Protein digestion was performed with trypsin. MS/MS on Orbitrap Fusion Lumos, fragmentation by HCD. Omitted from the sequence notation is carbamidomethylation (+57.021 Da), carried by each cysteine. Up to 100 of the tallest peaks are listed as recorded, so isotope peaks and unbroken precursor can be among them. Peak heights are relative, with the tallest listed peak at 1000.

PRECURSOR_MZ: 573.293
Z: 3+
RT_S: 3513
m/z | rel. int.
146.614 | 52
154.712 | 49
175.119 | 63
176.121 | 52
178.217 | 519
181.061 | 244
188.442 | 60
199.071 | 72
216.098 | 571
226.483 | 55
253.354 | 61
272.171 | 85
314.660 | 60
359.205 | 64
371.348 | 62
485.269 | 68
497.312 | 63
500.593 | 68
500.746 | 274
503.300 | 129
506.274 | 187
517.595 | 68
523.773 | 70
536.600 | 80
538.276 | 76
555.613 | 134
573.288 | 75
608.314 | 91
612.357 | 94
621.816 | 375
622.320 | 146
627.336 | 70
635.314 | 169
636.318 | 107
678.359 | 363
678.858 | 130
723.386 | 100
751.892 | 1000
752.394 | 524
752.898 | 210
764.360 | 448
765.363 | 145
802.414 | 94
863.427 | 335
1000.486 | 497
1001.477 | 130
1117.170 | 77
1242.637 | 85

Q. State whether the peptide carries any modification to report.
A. Yes, record a diglycine remnant of ubiquitin on K5.

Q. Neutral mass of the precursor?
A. Taking the proton mass 1.00728 off the m/z and then multiplying by 3 gives 1716.857 Da.

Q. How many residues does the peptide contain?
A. Number of residues: 13.

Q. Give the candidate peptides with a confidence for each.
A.
1. SQFLK[GG]HVEEFSPR: 99%

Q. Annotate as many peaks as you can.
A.
* 175.12 = y1+
* 272.17 = y2+
* 359.21 = y3+
* 506.27 = y4+
* 635.31 = y5+
* 764.36 = y6+
* 863.43 = y7+
* 1000.49 = y8+
* 500.75 = y8++
* 1242.64 = y9+
* 621.82 = y9++
* 678.36 = y10++
* 751.89 = y11++
* 216.10 = b2+
* 199.07 = b2-NH3+
* 503.30 = internal-FLK[GG]
* 608.31 = internal-K[GG]HVE
* 622.32 = y9++ isotope
* 636.32 = y5+ isotope
* 678.86 = y10++ isotope
* 752.39 = y11++ isotope
* 752.90 = y11++ 2nd isotope
* 765.36 = y6+ isotope

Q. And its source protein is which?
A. DNA replication licensing factor MCM6 (MCM6, Q14566), residues 403 to 415.

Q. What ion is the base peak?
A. That peak, m/z 751.892, is y11++: the last 11 residues (FLKHVEEFSPR), charge 2+.